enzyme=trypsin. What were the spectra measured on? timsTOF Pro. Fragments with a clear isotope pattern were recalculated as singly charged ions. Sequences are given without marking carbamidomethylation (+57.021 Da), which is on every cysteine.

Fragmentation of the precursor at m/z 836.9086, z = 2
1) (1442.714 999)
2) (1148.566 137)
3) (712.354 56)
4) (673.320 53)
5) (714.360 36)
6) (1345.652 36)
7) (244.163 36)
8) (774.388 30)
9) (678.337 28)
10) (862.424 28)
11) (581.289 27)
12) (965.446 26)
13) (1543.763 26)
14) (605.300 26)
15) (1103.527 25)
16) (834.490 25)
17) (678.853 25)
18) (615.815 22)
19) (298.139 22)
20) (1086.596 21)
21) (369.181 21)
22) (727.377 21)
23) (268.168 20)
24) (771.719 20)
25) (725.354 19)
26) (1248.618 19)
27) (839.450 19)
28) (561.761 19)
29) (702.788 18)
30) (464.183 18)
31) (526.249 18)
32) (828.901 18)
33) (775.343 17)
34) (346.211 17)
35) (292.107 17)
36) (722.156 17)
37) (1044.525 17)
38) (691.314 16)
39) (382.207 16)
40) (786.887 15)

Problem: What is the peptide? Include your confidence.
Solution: ETPPTPTSSPAEFSPK, probability 0.99

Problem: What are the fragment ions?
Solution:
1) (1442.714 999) y14
2) (1148.566 137) unassigned
3) (712.354 56) unassigned
4) (673.320 53) y13^2
5) (714.360 36) unassigned
6) (1345.652 36) y13
7) (244.163 36) y2
8) (774.388 30) unassigned
9) (678.337 28) y6
10) (862.424 28) y8
11) (581.289 27) PPTPTS internal
12) (965.446 26) unassigned
13) (1543.763 26) y15
14) (605.300 26) b6-H2O
15) (1103.527 25) unassigned
16) (834.490 25) unassigned
17) (678.853 25) unassigned
18) (615.815 22) y12-H2O^2
19) (298.139 22) PAE internal
20) (1086.596 21) unassigned
21) (369.181 21) unassigned
22) (727.377 21) unassigned
23) (268.168 20) unassigned
24) (771.719 20) unassigned
25) (725.354 19) unassigned
26) (1248.618 19) y12
27) (839.450 19) unassigned
28) (561.761 19) unassigned
29) (702.788 18) unassigned
30) (464.183 18) unassigned
31) (526.249 18) b5
32) (828.901 18) unassigned
33) (775.343 17) unassigned
34) (346.211 17) unassigned
35) (292.107 17) unassigned
36) (722.156 17) unassigned
37) (1044.525 17) unassigned
38) (691.314 16) unassigned
39) (382.207 16) unassigned
40) (786.887 15) unassigned

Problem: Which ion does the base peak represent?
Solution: At m/z 1442.714: y14, corresponding to the last 14 residues (PPTPTSSPAEFSPK), charge 1+.

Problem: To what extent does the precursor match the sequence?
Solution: The calculated m/z is 836.9069, so the error is +2.1 ppm.

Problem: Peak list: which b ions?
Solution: b5.

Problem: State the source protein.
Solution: Actin-like 11 (Actl11, Q9D5V1), residues 300 to 315.